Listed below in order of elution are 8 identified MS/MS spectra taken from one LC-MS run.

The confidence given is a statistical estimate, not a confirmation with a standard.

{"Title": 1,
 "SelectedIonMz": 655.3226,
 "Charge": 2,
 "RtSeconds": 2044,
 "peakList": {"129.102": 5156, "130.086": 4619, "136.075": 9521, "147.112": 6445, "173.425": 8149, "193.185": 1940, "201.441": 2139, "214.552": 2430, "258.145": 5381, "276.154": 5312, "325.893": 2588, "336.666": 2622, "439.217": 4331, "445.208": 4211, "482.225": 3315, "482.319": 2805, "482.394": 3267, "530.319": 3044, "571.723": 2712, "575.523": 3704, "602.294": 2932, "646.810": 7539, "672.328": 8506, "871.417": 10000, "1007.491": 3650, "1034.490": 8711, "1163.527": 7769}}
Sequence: RSAEVEAQYEK
P(correct): 90%
Bond coverage: 4 of 10
Assigned peaks: y(1)-H2O (129.102); y(1)-NH3 (130.086); immonium Y (136.075); y(1) (147.112); y(2)-H2O (258.145); y(2) (276.154); b(6)++ (336.666); y(3) (439.217); precursor-NH3++ (646.810); b(6) (672.328); b(8) (871.417); b(9) (1034.490); b(10) (1163.527)

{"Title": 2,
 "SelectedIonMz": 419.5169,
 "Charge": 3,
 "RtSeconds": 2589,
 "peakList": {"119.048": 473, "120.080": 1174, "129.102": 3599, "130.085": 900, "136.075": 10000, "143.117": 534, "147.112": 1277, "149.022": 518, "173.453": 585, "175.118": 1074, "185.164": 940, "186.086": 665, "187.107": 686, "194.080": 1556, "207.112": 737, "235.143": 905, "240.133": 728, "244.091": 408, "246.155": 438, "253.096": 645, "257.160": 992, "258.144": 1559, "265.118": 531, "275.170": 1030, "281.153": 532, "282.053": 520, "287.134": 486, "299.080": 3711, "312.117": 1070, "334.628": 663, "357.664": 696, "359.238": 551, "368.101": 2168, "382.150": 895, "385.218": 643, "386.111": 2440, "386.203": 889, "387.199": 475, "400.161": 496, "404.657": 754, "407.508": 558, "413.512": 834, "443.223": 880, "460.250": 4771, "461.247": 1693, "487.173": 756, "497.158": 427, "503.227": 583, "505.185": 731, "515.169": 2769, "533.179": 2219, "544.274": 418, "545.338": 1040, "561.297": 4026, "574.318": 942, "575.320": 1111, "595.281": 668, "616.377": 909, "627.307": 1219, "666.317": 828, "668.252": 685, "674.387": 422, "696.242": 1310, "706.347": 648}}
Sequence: C[+58.0055]HSFYTGQQK
P(correct): 90%
Assigned peaks: immonium F (120.080); y(1)-H2O (129.102); y(1)-NH3 (130.085); immonium Y (136.075); y(1) (147.112); int. GQ (186.086); y(2)-H2O (257.160); y(2)-NH3 (258.144); int. YT (265.118); y(2) (275.170); y(5)++ (281.153); int. TGQ (287.134); b(2) (299.080); b(3)-H2O (368.101); y(3)-H2O (385.218); b(3) (386.111); y(3)-NH3 (386.203); precursor-H2O+++ (413.512); y(4)-NH3 (443.223); y(4) (460.250); a(4) (505.185); b(4)-H2O (515.169); b(4) (533.179); y(5)-NH3 (544.274); y(5) (561.297); b(5) (696.242); y(6)-H2O (706.347)

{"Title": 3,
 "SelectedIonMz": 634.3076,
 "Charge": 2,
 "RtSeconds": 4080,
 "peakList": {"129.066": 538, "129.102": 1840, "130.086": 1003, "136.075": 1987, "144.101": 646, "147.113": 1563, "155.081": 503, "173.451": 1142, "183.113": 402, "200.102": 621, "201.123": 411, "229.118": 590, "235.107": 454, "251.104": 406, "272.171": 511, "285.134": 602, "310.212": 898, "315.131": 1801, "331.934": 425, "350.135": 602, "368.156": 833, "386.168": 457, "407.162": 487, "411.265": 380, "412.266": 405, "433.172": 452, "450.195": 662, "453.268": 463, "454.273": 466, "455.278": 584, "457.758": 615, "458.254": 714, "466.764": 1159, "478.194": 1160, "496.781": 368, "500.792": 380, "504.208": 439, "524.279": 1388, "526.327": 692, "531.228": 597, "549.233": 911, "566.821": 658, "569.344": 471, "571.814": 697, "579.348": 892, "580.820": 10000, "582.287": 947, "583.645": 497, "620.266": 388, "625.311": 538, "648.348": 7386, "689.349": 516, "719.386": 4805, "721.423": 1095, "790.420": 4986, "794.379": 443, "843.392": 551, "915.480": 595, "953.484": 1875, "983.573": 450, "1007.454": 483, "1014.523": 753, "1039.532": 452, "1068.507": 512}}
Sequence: AGADYAAPYVNR
P(correct): 99%
Bond coverage: 6 of 11
Assigned peaks: b(2) (129.066); immonium Y (136.075); b(3) (200.102); b(4) (315.131); int. ADY (350.135); a(5) (450.195); b(5) (478.194); b(6)-H2O (531.228); b(6) (549.233); b(7) (620.266); precursor-H2O++ (625.311); y(5) (648.348); y(6) (719.386); y(7) (790.420); y(8) (953.484); y(9) (1068.507)

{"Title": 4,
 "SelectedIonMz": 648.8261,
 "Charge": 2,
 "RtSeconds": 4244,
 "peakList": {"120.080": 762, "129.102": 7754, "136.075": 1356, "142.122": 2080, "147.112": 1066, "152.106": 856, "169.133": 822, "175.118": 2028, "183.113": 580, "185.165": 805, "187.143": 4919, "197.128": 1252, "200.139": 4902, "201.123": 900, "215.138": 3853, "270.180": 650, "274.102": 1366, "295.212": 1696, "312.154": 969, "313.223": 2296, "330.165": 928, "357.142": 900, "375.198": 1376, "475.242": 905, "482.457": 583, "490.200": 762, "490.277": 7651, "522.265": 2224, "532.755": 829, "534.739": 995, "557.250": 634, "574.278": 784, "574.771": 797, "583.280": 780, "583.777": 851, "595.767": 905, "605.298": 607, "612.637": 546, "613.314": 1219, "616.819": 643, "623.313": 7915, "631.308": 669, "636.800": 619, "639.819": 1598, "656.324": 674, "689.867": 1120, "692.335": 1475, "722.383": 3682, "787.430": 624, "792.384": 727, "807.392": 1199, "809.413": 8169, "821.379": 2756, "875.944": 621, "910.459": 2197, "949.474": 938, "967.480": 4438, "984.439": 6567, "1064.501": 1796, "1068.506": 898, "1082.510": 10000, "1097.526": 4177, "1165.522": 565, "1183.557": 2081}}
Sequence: LTDGTSVTFAER
P(correct): 99%
Bond coverage: 10 of 11
Assigned peaks: immonium F (120.080); y(1) (175.118); int. VT-H2O (183.113); a(2) (187.143); b(2)-H2O (197.128); int. VT (201.123); b(2) (215.138); int. TDG (274.102); b(3)-H2O (312.154); b(3) (330.165); y(3) (375.198); y(9)-H2O++ (475.242); y(4) (522.265); y(10)-H2O++ (532.755); b(6)-H2O (557.250); y(11)-H2O++ (583.280); y(11)-H2O++ M+1 (583.777); y(5)-H2O (605.298); y(5) (623.313); precursor-H2O++ (639.819); b(7)-H2O (656.324); y(6) (722.383); y(7)-NH3 (792.384); y(7) (809.413); y(8) (910.459); y(9)-H2O (949.474); y(9) (967.480); y(10)-H2O (1064.501); y(10) (1082.510); y(11) (1183.557)
Probably co-isolated: AKIYESDPFAR, 2+, precursor 648.83. Ions: b(2) (200.139); b(3) (313.223); y(4) (490.277); y(6) (692.335); y(7) (821.379); y(8) (984.439); y(9) (1097.526)

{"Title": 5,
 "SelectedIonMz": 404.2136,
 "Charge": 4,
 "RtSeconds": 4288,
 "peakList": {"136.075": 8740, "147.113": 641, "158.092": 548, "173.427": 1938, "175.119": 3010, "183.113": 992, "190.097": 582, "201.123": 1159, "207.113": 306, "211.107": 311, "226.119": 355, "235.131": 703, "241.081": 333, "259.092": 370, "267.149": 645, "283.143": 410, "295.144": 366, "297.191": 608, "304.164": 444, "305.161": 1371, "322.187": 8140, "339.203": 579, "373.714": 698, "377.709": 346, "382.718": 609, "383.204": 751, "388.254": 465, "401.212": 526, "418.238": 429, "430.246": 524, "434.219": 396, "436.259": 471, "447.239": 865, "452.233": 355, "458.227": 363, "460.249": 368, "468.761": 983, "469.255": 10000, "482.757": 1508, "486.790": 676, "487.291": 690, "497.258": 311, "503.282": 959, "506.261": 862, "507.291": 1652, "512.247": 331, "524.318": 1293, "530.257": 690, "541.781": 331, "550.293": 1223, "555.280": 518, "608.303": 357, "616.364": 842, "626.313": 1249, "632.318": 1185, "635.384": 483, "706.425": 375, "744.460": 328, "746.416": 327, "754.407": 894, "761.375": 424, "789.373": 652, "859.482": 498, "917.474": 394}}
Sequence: EVKPAKEEAYFFR
P(correct): 90%
Bond coverage: 4 of 12
Assigned peaks: immonium Y (136.075); y(1)-NH3 (158.092); y(1) (175.119); a(2) (201.123); b(2)-H2O (211.107); y(3)++ (235.131); int. EE-H2O (241.081); int. EE (259.092); int. FF-CO (267.149); int. FF (295.144); int. KPA (297.191); y(2)-NH3 (305.161); y(2) (322.187); b(3)-H2O (339.203); b(7)-H2O++ (382.718); b(4)-H2O (436.259); b(8)-H2O++ (447.239); y(3)-NH3 (452.233); int. AKEE (458.227); y(3) (469.255); b(9)-H2O++ (482.757); b(5)-H2O (507.291); int. PAKEE (555.280); int. PAKEEA (626.313); y(4) (632.318); b(6)-H2O (635.384)

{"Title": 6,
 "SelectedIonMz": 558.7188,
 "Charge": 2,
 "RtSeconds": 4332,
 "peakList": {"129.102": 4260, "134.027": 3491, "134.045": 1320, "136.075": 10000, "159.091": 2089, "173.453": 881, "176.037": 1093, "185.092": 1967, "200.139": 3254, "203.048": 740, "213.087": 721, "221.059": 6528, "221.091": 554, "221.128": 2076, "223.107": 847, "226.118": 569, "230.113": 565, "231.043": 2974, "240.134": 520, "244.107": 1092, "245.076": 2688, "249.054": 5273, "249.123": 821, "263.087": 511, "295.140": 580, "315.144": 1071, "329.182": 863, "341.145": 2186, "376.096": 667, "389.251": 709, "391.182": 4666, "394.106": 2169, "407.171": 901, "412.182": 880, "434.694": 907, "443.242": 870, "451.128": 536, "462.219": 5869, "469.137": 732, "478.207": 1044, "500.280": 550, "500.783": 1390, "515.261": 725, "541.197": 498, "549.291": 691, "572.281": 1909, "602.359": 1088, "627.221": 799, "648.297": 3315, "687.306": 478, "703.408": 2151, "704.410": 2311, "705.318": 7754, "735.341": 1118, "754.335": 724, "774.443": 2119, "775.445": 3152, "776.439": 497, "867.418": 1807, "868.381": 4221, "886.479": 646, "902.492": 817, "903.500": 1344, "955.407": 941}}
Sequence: C[+58.0055]SYGWAKED
P(correct): 90%
Assigned peaks: a(1) (134.027); y(1) (134.045); immonium Y (136.075); immonium W (159.091); int. AK (200.139); a(2) (221.059); int. YG (221.091); b(2)-H2O (231.043); int. GW (244.107); y(2)-H2O (245.076); b(2) (249.054); y(2) (263.087); int. GWA (315.144); int. AKE (329.182); y(3) (391.182); b(3)-H2O (394.106); int. YGW (407.171); y(7)++ (434.694); int. GWAK (443.242); b(4)-H2O (451.128); y(4) (462.219); b(4) (469.137); y(8)++ (478.207); int. WAKE (515.261); y(5) (648.297); y(6)-H2O (687.306); y(6) (705.318); y(7) (868.381); y(8) (955.407)

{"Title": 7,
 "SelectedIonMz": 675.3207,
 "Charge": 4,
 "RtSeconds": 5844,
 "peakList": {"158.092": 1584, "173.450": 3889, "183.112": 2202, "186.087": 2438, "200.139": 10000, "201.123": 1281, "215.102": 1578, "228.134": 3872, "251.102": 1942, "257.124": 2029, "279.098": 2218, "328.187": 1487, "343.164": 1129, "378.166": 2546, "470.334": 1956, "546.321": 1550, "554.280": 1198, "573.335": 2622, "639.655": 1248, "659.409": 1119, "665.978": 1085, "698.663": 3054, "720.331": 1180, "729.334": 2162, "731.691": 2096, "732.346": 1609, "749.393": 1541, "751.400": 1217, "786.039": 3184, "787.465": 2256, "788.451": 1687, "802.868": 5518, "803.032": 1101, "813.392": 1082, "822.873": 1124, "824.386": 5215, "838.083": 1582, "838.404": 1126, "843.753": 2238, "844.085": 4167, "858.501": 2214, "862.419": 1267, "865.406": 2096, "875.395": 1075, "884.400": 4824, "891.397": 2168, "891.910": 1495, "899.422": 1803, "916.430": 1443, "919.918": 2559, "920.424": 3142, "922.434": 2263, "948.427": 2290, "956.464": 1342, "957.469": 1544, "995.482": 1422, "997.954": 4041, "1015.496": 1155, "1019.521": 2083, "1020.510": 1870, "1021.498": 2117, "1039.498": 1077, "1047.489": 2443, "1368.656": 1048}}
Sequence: NLDYVVVNHM[+15.9949]EPDHC[+58.0055]ATLGEIVR
P(correct): 90%
Assigned peaks: y(1)-NH3 (158.092); a(2) (200.139); b(2) (228.134); b(3) (343.164); int. DYV (378.166); y(5) (573.335); y(18)+++ (698.663); y(19)+++ (731.691); y(20)+++ (786.039); y(7) (787.465); y(14)++ (822.873); y(21)+++ (824.386); y(8) (858.501); y(15)++ (891.397); y(16)++ (948.427); y(17)++ (997.954); y(18)-CH4SO++ (1015.496); y(9) (1019.521); y(18)++ (1047.489); y(12) (1368.656)

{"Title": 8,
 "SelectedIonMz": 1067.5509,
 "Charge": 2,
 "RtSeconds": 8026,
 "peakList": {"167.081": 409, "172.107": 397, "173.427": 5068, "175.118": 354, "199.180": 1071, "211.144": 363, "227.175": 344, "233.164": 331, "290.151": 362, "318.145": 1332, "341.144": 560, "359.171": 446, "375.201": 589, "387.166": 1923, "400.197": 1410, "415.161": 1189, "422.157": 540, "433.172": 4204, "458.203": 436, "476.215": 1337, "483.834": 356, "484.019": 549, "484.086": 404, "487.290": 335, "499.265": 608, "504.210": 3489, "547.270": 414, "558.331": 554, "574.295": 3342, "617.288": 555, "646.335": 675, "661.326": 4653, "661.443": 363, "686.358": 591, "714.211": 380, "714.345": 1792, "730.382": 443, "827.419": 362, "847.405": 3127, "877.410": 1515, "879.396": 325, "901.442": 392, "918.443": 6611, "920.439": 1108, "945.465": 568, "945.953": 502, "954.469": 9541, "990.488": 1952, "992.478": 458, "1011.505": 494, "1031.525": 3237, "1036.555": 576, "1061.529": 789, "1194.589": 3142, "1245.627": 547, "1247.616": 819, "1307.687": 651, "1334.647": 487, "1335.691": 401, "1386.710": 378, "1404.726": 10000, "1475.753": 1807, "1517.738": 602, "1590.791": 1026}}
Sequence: LIPGYDAPIYIAWSPTSNR
P(correct): 99%
Bond coverage: 11 of 18
Assigned peaks: y(1) (175.118); a(2) (199.180); int. IP (211.144); b(2) (227.175); int. PGY (318.145); y(3)-NH3 (359.171); int. PGYD (433.172); int. PIYI (487.290); int. PGYDA (504.210); int. PIYIA (558.331); y(5) (574.295); y(6) (661.326); b(7) (730.382); y(7) (847.405); y(8) (918.443); y(17)-H2O++ (945.465); y(17)-NH3++ (945.953); y(17)++ (954.469); y(9) (1031.525); y(10) (1194.589); y(12)-H2O (1386.710); y(12) (1404.726); y(13) (1475.753); y(14) (1590.791)

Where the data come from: Sample conditions: material: cell lysate; treatment: vehicle (DMSO); time: 4 h. Enzyme: trypsin. Recorded on Orbitrap Fusion.